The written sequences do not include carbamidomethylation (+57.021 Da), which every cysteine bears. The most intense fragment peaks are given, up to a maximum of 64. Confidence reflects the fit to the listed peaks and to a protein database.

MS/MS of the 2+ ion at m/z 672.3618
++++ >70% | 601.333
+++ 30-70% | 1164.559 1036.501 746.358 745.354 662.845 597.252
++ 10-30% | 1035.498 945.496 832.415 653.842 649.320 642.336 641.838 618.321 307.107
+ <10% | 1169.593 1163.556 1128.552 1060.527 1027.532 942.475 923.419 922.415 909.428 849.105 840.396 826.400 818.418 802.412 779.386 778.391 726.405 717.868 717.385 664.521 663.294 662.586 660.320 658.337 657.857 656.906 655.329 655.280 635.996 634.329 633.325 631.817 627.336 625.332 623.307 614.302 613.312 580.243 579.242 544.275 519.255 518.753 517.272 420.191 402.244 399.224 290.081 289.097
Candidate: IGIDIDVTDQVR
Confidence in the match: 90%
Formula: C57H98N16O21
Theoretical neutral mass: 1342.7092 Da
Explained intensity: 14%
Backbone bonds with an ion: 8 of 11
Species: Staphylococcus aureus
Neutral mass: 1342.709 Da
Cleavage: one end was not made by the enzyme
Ions assigned:
  832.415 y7
  618.321 y5
  945.496 y8
  1060.527 y9
  942.475 b9
  517.272 y4
  399.224 b4
  717.385 y6
  627.336 b6
  1169.593 b11
  726.405 b7
  402.244 y3

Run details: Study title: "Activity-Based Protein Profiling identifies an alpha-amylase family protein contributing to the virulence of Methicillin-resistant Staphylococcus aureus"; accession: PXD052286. Sample source (organism): Staphylococcus aureus. The sample: strain: USA300 JE2; material: cells; medium: tryptic soy agar with 100 mM MgCl2; time: 24 h growth; extract: streptavidin enrichment of probe-labelled proteins. Proteins were cut into peptides with trypsin. Instrument: LTQ Orbitrap; fragmentation: CID.